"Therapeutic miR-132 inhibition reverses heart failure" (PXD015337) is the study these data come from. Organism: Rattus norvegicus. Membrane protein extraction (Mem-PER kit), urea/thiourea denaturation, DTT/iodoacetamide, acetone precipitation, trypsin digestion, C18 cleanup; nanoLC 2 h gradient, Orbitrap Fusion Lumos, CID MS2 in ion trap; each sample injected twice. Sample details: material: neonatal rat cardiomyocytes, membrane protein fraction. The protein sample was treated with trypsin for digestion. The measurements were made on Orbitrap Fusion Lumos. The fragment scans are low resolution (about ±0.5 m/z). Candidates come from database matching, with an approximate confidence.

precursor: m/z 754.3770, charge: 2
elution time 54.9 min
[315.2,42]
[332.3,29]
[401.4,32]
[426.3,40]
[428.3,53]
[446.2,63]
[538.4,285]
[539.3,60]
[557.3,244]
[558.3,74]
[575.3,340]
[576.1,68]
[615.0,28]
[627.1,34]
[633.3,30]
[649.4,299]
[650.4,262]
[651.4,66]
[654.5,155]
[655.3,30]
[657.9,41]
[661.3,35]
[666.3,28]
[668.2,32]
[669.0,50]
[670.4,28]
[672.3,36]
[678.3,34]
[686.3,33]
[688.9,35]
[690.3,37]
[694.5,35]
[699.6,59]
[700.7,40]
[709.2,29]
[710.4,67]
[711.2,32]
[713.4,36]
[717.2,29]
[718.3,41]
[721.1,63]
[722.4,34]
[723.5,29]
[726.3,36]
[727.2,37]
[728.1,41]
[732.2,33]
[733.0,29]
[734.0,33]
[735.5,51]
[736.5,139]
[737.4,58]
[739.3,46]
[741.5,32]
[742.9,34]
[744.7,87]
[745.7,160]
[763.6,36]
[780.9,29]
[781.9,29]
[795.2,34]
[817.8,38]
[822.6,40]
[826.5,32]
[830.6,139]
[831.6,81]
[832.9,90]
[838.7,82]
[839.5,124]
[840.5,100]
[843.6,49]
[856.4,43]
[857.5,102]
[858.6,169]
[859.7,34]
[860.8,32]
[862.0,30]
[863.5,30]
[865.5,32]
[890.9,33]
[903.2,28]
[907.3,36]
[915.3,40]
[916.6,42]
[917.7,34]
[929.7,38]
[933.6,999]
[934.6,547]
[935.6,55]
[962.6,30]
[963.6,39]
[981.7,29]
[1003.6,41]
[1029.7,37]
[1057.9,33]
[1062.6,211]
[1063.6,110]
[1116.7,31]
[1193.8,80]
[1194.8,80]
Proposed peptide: ATAAMEPPSLFGSTK
Match confidence: 99%
Mods: none | Precursor mass error: +0.4 ppm | Explained intensity: 42% | Organism: Rattus norvegicus | Measured neutral mass: 1506.739 Da | Order not fixed by the main ion series: A1-A4, P8-S9, L10-F11, G12-K15
Fragment matches:
ion	m/z
b4	315.2
b5-H2O	428.3
b5	446.2
b6-H2O	557.3
b6-H2O iso1	558.3
b6	575.3
b6 iso1	576.1
b7-H2O	654.5
b7-H2O iso1	655.3
b7	672.3
y7-NH3	722.4
prec-H2O^2	745.7
b9	856.4
y9	933.6
y9 iso1	934.6
y10	1062.6
y10 iso1	1063.6
b11	1116.7
y11	1193.8